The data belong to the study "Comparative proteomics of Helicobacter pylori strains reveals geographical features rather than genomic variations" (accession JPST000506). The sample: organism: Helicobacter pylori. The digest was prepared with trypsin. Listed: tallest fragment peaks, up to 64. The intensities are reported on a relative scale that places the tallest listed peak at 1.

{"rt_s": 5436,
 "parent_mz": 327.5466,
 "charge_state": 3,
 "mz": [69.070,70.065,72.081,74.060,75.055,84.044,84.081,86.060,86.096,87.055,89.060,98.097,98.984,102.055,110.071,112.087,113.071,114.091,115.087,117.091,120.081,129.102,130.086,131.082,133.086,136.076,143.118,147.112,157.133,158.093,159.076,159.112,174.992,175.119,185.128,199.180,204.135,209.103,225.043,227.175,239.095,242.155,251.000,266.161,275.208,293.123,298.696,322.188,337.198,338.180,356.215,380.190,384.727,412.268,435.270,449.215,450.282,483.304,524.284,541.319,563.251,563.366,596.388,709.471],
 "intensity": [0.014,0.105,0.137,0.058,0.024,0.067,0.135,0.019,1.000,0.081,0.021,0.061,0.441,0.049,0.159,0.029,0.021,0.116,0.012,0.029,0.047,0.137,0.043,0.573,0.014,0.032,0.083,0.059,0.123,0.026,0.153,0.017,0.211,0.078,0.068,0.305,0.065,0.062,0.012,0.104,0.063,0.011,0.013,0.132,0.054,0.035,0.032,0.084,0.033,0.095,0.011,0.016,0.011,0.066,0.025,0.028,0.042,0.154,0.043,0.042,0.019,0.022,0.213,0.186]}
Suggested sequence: SALLLAHKK, possible, 50%; alternatively SAILLAHKK, possible, 50%
Leucine and isoleucine cannot be told apart here.
Assigned peaks (best match): 74.060 is y1++; 84.081 is imm. K-NH3; 86.096 is imm. L/I; 110.071 is imm. H; 129.102 is y1-H2O; 130.086 is y1-NH3; 131.082 is a2; 147.112 is y1; 157.133 is int AL-CO; 159.076 is b2; 185.128 is int AL; 199.180 is int LL-CO; 209.103 is int AH; 227.175 is int LL; 242.155 is y4++; 266.161 is int HK; 275.208 is y2; 298.696 is y5++; 322.188 is int LAH; 337.198 is int AHK; 412.268 is y3; 435.270 is int LLAH; 450.282 is int LAHK; 483.304 is y4; 596.388 is y5; 709.471 is y6